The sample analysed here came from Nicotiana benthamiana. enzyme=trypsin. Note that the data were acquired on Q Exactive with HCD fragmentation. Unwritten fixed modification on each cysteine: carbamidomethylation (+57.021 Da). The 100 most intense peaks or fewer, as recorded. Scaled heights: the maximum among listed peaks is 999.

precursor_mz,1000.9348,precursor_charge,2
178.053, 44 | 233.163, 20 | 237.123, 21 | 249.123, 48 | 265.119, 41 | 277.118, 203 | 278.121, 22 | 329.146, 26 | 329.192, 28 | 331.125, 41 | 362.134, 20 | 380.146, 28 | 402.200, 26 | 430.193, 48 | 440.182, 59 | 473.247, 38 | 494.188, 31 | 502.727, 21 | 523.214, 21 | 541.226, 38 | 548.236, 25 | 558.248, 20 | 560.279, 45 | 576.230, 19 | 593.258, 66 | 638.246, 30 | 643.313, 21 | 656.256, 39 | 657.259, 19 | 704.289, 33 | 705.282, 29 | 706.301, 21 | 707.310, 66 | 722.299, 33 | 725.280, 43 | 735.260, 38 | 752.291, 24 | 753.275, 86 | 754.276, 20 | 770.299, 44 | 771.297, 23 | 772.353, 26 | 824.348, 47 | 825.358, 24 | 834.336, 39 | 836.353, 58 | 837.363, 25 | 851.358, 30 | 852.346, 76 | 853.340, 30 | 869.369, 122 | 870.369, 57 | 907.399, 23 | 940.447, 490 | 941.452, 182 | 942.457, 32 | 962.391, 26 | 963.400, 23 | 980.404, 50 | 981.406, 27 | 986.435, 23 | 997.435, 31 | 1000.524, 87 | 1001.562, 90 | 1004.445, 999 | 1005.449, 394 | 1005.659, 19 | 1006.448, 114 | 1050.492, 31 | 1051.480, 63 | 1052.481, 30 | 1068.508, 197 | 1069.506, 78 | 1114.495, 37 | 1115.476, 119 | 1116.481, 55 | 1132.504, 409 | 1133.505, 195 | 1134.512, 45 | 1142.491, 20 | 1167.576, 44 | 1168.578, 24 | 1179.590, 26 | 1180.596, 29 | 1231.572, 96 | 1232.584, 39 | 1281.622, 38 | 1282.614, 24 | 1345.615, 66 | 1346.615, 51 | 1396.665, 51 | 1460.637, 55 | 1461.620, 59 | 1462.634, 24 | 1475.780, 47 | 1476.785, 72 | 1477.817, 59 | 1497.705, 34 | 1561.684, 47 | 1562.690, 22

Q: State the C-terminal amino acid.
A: It is arginine (R).

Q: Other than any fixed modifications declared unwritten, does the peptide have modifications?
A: Yes, modified as follows: oxidation on M12.

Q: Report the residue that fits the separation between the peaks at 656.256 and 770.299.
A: The spacing of 114.043 matches asparagine (N), whose residue mass is 114.043.

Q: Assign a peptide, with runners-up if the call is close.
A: FEYTDNVQPAEM(ox)SSGGPR (99%)

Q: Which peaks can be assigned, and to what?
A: 237.12 is internal YT-CO, 249.12 is a2, 265.12 is internal YT, 277.12 is b2, 278.12 is b2 iso1, 329.15 is internal DNV, 329.19 is y3, 331.13 is internal TDN, 362.13 is internal YTD-H2O, 380.15 is internal YTD, 430.19 is internal TDNV, 440.18 is b3, 473.25 is y5, 494.19 is internal YTDN, 502.73 is y10++, 523.21 is b4-H2O, 541.23 is b4, 558.25 is y11-NH3++, 560.28 is y6, 638.25 is b5-H2O, 643.31 is y7-CH4SO, 656.26 is b5, 657.26 is b5 iso1, 707.31 is y7, 752.29 is b6-H2O, 753.28 is b6-NH3, 754.28 is b6-NH3 iso1, 770.30 is b6, 771.30 is b6 iso1, 772.35 is y15-H2O++, 836.35 is y8, 837.36 is y8 iso1, 851.36 is b7-H2O, 852.35 is b7-NH3, 869.37 is b7, 870.37 is b7 iso1, 907.40 is y9, 940.45 is y10-CH4SO, 941.45 is y10-CH4SO iso1, 942.46 is y10-CH4SO iso2, 980.40 is b8-NH3, 981.41 is b8-NH3 iso1, 986.44 is y10-H2O, 997.44 is b8, 1004.45 is y10, 1005.45 is y10 iso1, 1006.45 is y10 iso2, 1068.51 is y11-CH4SO, 1069.51 is y11-CH4SO iso1, 1114.50 is y11-H2O, 1115.48 is y11-NH3, 1116.48 is y11-NH3 iso1, 1132.50 is y11, 1133.51 is y11 iso1, 1134.51 is y11 iso2, 1167.58 is y12-CH4SO, 1168.58 is y12-CH4SO iso1, 1231.57 is y12, 1232.58 is y12 iso1, 1281.62 is y13-CH4SO, 1282.61 is y13-CH4SO iso1, 1345.62 is y13, 1346.62 is y13 iso1, 1460.64 is y14, 1561.68 is y15, 1562.69 is y15 iso1

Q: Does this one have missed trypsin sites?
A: Zero missed sites.

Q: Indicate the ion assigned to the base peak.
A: At m/z 1004.445 the ion is y10, which denotes the last 10 residues (PAEMSSGGPR), charge 1+.